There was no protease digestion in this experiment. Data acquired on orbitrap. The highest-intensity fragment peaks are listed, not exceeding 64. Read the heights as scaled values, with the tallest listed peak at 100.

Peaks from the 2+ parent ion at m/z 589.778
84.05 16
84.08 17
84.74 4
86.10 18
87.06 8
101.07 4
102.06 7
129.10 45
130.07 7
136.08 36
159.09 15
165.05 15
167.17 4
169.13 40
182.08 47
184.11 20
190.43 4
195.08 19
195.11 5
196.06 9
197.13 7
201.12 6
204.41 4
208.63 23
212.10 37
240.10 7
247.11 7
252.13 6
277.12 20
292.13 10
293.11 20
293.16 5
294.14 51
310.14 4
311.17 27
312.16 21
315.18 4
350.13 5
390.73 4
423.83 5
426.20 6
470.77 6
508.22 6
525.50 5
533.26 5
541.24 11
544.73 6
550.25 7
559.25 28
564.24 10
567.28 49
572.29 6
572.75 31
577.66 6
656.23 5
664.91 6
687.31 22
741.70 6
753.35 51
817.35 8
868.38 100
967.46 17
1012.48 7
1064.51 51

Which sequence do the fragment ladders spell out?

Precursor m/z = 589.778, charge = 2+, neutral mass = 1177.541 Da.

y series, read from the C-terminus, starting from water plus a proton (19.018):
y1 182.08: +163.06 = Y
y2 310.14: +128.06 = Q
y4 567.28: +257.14 = possibly E + K, or R + T
y5 753.35: +186.07 = W
y6 868.38: +115.03 = D
y7 967.46: +99.08 = V
y8 1064.51: +97.05 = P
Going from the last y ion to the whole peptide (MH+): 114.04 = N

Reading the b ions from the N-terminus, with a proton (1.007) as the start:
b2 212.10: +211.09 = possibly N + P
b3 311.17: +99.07 = V
b4 426.20: +115.03 = D

Together the steps give NPVDW[257.14 Da]QY, with each open stretch written as its mass.

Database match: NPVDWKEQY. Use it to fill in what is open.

257.14 Da is KE, whose residues add up to 257.138.
Peptide mass: 1177.540 Da (calculated).

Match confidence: 99%
Peak identities: 868.38 y6; 1064.51 y8; 294.14 b3-NH3; 753.35 y5; 567.28 y4; 182.08 y1; 169.13 internal PV-CO; 212.10 b2; 136.08 immonium Y; 559.25 internal DWKE; 311.17 b3; 312.16 internal PVD; 184.11 a2; 293.11 y2-NH3; 195.08 b2-NH3; 84.08 immonium K-NH3; 967.46 y7; 84.05 immonium E-H2O; 159.09 immonium W; 292.13 y2-H2O; 87.06 a1; 102.06 immonium E; 550.25 y4-NH3; 197.13 internal PV; 426.20 b4; 572.29 internal WKEQ; 293.16 b3-H2O; 315.18 internal WK; 310.14 y2; 101.07 immonium Q